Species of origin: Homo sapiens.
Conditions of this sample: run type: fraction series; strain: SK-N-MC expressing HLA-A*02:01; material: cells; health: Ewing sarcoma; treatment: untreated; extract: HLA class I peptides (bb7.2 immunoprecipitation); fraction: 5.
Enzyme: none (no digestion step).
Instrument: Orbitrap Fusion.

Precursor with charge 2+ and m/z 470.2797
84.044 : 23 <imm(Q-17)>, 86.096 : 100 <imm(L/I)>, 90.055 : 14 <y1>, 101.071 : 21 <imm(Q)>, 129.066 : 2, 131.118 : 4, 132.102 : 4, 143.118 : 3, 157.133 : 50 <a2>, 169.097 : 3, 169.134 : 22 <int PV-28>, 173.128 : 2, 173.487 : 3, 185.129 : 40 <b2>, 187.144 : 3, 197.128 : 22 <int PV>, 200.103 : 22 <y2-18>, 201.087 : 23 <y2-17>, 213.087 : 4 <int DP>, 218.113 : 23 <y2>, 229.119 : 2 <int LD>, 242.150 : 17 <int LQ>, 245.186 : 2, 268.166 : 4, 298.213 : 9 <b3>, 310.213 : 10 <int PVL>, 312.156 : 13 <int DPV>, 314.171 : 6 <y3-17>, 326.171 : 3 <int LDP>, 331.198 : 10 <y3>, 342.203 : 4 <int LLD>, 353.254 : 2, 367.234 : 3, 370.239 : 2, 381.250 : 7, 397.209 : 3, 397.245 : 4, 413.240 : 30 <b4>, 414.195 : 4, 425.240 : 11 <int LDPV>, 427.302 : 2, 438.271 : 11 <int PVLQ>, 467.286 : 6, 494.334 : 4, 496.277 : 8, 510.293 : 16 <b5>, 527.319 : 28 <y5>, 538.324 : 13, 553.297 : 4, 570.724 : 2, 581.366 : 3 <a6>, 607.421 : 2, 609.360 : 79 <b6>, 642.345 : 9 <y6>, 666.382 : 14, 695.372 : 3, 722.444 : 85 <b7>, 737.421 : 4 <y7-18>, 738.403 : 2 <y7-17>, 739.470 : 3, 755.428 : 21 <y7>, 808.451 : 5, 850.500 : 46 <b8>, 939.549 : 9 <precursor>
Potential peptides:
#1 ALLDPVLQA: almost certain
Modifications: none
Elemental formula: C43H74N10O13
Calculated mass: 938.5437 Da
Mass error: +1.2 ppm
Intensity explained: 87%
Bonds covered: 7 of 8
Measured neutral mass: 938.545 Da